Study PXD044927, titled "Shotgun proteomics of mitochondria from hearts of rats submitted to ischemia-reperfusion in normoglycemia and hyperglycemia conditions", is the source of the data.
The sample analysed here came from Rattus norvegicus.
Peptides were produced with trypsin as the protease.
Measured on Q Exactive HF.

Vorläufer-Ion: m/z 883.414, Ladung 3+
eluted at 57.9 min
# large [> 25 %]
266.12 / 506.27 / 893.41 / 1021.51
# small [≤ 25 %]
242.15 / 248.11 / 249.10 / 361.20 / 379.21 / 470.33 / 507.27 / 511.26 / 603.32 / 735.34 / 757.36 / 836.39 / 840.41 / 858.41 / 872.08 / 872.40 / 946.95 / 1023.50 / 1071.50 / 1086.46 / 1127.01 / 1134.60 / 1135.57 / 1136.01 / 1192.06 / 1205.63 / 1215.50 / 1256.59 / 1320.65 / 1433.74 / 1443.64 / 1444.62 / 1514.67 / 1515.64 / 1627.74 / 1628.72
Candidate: HQIQSYTC[Nethylmaleimide]EIDALKGTNDSLMR [90%]
Matched intensity: 83%
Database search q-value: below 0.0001
From protein: Desmin (Des, P48675)
Taxon: Rattus norvegicus
Assigned peaks: {"internal-QI": 242.15, "b2-H2O": 248.11, "b2-NH3": 249.10, "b2": 266.12, "b3-H2O": 361.20, "b3": 379.21, "y4": 506.27, "b4": 507.27, "y9^2": 511.26, "y11^2": 603.32, "y6": 735.34, "b6": 757.36, "y7": 836.39, "b7-H2O": 840.41, "b7": 858.41, "y8": 893.41, "y9": 1021.51, "y18^2": 1071.50, "b8": 1086.46, "y19-NH3^2": 1127.01, "y10": 1134.60, "y20^2": 1192.06, "y11": 1205.63, "b9": 1215.50, "y12": 1320.65, "y13": 1433.74, "b11": 1443.64, "b12": 1514.67, "b13": 1627.74}